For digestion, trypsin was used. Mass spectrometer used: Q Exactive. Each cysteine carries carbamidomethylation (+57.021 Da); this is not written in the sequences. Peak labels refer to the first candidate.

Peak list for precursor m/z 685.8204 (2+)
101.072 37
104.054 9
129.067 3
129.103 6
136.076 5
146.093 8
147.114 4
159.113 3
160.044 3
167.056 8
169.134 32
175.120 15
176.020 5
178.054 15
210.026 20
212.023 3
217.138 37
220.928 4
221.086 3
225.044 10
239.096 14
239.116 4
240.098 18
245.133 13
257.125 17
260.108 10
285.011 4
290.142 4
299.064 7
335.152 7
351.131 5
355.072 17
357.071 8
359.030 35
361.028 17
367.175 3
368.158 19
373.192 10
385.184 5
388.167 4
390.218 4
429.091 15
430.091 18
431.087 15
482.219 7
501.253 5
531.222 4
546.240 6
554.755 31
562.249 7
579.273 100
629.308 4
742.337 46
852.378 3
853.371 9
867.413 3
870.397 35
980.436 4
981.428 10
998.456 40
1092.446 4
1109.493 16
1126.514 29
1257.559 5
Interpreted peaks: imm(Q) (101.072) | imm(M) (104.054) | imm(Y) (136.076) | y1 (175.120) | a2 (217.138) | b2 (245.133) | internal-QQ (257.125) | internal-MQ (260.108) | y2 (335.152) | b3 (373.192) | internal-QQQ (385.184) | internal-MQQ (388.167) | y3 (482.219) | b4 (501.253) | y4-17 (562.249) | y4 (579.273) | b5 (629.308) | y5 (742.337) | y6-17 (853.371) | y6 (870.397) | y7-17 (981.428) | y7 (998.456) | y8-17 (1109.493) | y8 (1126.514) | y9 (1257.559)
Sequence: LMQQQYPFCR (99%)
Chemical formula: C60H91N17O16S2
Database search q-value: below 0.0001
Order taken from the database: none